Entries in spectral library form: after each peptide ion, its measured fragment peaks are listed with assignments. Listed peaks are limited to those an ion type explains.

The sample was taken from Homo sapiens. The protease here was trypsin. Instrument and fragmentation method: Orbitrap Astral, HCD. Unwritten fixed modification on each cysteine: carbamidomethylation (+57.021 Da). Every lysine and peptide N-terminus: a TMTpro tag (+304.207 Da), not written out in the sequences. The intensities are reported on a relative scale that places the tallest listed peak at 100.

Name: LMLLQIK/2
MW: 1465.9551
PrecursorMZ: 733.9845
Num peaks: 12
418.30 74 b1
434.30 25 y1-NH3
451.32 51 y1
549.34 100 b2
564.40 63 y2
662.42 96 b3
675.43 47 y3-NH3
775.51 64 b4
788.51 14 y4-NH3
903.56 91 b5
1016.65 15 b6
1049.67 22 y6
Probability: 98%

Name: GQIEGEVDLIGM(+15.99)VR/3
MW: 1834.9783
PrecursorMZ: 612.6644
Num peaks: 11
158.09 22 y1-NH3
175.12 24 y1
414.25 35 y4-CH4SO
478.24 41 y4
490.30 100 b2
527.33 40 y5-CH4SO
591.32 31 y5
603.38 63 b3
732.43 27 b4
789.45 21 b5
918.48 43 b6
Probability: 99%

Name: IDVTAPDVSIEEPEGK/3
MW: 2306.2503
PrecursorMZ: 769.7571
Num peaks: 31
173.13 18 internal-VT-CO
185.09 15 internal-PD-CO
199.11 10 internal-EP-CO
201.12 9 internal-VT
209.09 9 internal-EP-H2O
213.09 48 internal-PD
227.10 12 internal-EP
243.13 9 internal-IE
259.09 10 internal-EE
305.21 14 intact tag
312.16 14 internal-PDV
330.16 11 internal-SIE
358.71 11 y4-H2O++
367.72 46 y4++
390.30 10 a1
399.19 13 internal-PDVS
418.30 13 b1
451.32 17 y1
508.34 65 y2
533.32 42 b2
632.39 41 b3
637.38 40 y3
715.43 19 b4-H2O
733.44 46 b4
734.44 98 y4
786.47 23 b5-H2O
804.48 100 b5
845.46 17 y5-H2O
1016.55 32 b7
1184.65 22 b9-H2O
1202.66 9 b9
Probability: 99%